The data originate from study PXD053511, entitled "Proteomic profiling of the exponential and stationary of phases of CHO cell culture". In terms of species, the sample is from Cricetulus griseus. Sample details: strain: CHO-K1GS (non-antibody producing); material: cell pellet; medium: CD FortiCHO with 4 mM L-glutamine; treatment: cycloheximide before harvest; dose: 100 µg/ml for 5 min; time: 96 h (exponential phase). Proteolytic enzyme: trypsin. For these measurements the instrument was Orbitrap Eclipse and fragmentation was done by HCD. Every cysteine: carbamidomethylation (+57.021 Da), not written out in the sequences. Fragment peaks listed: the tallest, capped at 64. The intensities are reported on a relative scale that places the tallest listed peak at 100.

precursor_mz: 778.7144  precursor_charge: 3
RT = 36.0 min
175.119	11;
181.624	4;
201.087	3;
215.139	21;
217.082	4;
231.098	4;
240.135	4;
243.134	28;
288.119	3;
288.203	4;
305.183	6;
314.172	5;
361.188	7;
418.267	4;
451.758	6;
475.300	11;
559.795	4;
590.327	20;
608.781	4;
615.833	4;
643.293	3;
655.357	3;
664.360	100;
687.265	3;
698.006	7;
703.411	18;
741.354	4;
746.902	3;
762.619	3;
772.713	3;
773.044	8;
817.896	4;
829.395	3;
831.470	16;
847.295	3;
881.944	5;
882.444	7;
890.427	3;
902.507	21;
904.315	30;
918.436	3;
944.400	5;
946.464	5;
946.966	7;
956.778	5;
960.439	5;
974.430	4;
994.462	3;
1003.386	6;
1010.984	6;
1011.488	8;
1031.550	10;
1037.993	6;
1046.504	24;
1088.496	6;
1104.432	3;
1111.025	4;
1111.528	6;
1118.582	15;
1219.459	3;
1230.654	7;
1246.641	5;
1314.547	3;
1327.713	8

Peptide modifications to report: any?
No modification to report.

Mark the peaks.
y1 175.119, int(EA) 201.087, a2 215.139, int(SE) 217.082, b2 243.134, int(SEA) 288.119, b3 314.172, y8++ 451.758, y4 475.300, y10++ 559.795, y5 590.327, b10++ 608.781, b11-H2O++ 643.293, y18+++ 698.006, y6 703.411, prec-H2O+++ 772.713, prec-NH3+++ 773.044, y14++ 817.896, b7 829.395, y7 831.470, y15++ 881.944, y15++ M+1 882.444, y8 902.507, y16++ 946.464, y16++ M+1 946.966, b8 960.439, y17++ 1010.984, y17++ M+1 1011.488, y9 1031.550, y18-NH3++ 1037.993, y18++ 1046.504, b9 1088.496, y19++ 1111.025, y19++ M+1 1111.528, y10 1118.582, y11 1246.641

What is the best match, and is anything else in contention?
LEAEEKEMQQSEAQIDTAKR
Match confidence: high